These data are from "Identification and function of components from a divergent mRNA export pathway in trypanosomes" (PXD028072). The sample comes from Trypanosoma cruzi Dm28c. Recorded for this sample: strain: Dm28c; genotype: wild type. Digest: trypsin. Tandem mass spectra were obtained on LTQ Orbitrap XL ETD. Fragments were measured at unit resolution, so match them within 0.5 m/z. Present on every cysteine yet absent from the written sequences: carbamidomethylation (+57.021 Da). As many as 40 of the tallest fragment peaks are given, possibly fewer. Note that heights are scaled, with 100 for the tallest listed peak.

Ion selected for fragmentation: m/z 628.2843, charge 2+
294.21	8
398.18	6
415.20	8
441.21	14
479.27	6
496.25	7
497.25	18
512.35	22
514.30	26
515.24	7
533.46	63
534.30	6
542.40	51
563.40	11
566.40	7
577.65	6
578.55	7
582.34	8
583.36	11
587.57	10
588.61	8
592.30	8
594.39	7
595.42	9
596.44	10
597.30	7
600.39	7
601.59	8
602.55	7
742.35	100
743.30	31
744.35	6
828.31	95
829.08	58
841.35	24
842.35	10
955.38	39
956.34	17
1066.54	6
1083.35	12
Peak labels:
| m/z | ion |
|---|---|
| 294.21 | y2 |
| 398.18 | b4-17 |
| 415.20 | b4 |
| 441.21 | y3 |
| 496.25 | b5-18 |
| 497.25 | b5-17 |
| 512.35 | y4 |
| 514.30 | b5 |
| 515.24 | b5 13C |
| 533.46 | y9-18^2 |
| 542.40 | y9^2 |
| 742.35 | y6 |
| 743.30 | y6 13C |
| 744.35 | b7 |
| 841.35 | y7 |
| 842.35 | y7 13C |
| 955.38 | y8 |
| 956.34 | y8 13C |
| 1066.54 | y9-17 |
| 1083.35 | y9 |
Ranking:
* TAQNVDDAFM(ox)K 0.99
Mods: oxidation on M10
Molecular formula: C52H82N14O20S
Precursor mass error: -0.8 ppm
Matched intensity: 62%
Backbone bonds with an ion: 7 of 10
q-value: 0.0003
Organism: Trypanosoma cruzi
Neutral mass: 1254.554 Da
Stretches of unproven order: T1-A2, M10-K11